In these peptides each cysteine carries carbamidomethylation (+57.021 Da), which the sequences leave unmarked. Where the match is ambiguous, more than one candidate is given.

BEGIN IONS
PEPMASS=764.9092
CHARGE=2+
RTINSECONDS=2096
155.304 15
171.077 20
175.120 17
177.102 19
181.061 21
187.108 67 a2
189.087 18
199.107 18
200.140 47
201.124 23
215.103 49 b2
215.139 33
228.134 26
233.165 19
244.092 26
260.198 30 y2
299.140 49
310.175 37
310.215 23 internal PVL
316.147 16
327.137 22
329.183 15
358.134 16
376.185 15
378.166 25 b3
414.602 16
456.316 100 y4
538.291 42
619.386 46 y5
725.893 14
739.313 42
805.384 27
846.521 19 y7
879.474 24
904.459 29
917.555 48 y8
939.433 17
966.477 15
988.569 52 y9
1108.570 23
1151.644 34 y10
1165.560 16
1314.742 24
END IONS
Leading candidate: DVYYAANIYPVLK (confidence 99%)
Mods: none | Molecular formula: C74H109N15O20 | Precursor mass error: +4.3 ppm | Matched intensity: 39% | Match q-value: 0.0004

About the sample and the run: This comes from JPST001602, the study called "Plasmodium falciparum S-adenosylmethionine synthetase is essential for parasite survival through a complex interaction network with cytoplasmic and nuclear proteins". Conditions of this sample: organism: Plasmodium falciparum; strain: NF54; extract: streptavidin pull-down of biotinylated proteins; method: nanoLC-MS/MS Orbitrap Exploris 480 DDA positive mode. Digestion of the proteins employed trypsin. Spectra were acquired by HCD fragmentation.